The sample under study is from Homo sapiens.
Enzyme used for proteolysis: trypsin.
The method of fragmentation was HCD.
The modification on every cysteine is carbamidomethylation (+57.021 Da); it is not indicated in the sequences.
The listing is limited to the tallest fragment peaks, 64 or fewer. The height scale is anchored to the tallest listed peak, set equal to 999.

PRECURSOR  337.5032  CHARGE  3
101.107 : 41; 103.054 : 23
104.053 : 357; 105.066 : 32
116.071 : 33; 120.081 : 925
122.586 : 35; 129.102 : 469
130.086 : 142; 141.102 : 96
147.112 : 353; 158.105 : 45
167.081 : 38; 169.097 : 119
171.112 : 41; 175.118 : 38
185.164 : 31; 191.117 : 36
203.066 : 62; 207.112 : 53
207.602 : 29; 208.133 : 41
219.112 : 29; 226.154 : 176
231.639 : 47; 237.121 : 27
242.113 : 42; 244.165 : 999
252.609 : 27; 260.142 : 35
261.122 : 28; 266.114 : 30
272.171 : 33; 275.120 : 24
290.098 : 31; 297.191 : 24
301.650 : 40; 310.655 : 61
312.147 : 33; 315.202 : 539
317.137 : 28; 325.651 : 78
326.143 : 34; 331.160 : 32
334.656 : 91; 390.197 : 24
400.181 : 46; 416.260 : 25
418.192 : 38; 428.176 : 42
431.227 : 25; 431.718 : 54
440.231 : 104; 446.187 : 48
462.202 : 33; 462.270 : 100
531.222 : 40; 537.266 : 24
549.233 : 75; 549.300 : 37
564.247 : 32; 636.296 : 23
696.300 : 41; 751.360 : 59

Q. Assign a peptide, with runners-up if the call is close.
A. MKSDSFAPK
P(correct): 0.99
Could also be: none

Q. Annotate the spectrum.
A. y2 244.165, F immonium 120.081, y3 315.202, y1-H2O 129.102, M immonium 104.053, y1 147.112, y2-H2O 226.154, y1-NH3 130.086, internal AP 169.097, y8++ 440.231, y4 462.270, internal AP-CO 141.102, b5 549.233, internal SD 203.066, y7 751.360, y8-NH3++ 431.718, y4++ 231.639, y3++ 158.105, b6 696.300, K immonium 101.107, b5-H2O 531.222, internal KSDS 418.192, y5 549.300, internal FA-CO 191.117, y2++ 122.586, b2 260.142, b4 462.202, internal KSD 331.160, internal SDS 290.098, b5-H2O++ 266.114, internal FA 219.112, y8-H2O++ 431.227, b5++ 275.120, y3-H2O 297.191

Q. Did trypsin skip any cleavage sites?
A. Count: 1. Location: after K2.